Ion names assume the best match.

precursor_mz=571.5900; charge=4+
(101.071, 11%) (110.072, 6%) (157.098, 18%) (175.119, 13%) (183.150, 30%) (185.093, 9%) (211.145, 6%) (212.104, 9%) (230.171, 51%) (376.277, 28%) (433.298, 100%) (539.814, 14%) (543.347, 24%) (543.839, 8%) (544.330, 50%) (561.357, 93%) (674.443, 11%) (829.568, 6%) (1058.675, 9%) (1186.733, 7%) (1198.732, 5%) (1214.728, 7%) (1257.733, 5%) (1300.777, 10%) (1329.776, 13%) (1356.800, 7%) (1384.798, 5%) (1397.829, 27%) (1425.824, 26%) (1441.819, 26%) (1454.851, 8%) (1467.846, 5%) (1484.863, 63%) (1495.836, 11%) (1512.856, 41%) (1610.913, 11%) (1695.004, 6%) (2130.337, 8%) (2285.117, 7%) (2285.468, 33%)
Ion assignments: 101.07 -> Q immonium | 157.10 -> a2 | 183.15 -> PI-CO internal | 185.09 -> b2 | 211.15 -> PI internal | 212.10 -> PN internal | 230.17 -> intact tag | 376.28 -> y1 | 433.30 -> y2 | 543.35 -> y3-H2O | 544.33 -> y3-NH3 | 561.36 -> y3 | 674.44 -> y4 | 829.57 -> GK(tmt)K(tmt)G internal | 1198.73 -> b7 | 1356.80 -> a9 | 1384.80 -> b9 | 1441.82 -> b10 | 1484.86 -> a11 | 1495.84 -> b11-NH3 | 1512.86 -> b11
Call: SPNQGK(tmt)K(tmt)GEGAPIQGK(tmt)
P(correct): 0.99
Modifications: a TMT 6/10/11-plex tag on K6, a TMT 6/10/11-plex tag on K7 and a TMT 6/10/11-plex tag on K16
Formula: C91[13C]12H174N25[15N]3O29
Precursor error: -0.3 ppm
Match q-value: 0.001
Organism: Homo sapiens
Neutral mass: 2282.331 Da
Residues whose order the peaks leave open: S1-P2, N3-K7, G8-E9

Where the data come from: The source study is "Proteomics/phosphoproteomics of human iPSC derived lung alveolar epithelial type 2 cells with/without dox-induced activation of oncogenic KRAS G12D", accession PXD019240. Species sampled: Homo sapiens. Experimental condition: strain: iPSC line with NKX2-1 GFP and SFTPC tdTomato reporters; material: iPSC-derived alveolar epithelial type 2 cells; genotype: doxycycline-inducible KRAS G12D in AAVS1; extract: whole proteome; tmt mix: doxycycline vs vehicle. The enzyme used for digestion was trypsin. The measurements were made on Q Exactive HF-X. Peaks come from MaxQuant's processed lists, in which most multiply charged fragments are given as 1+.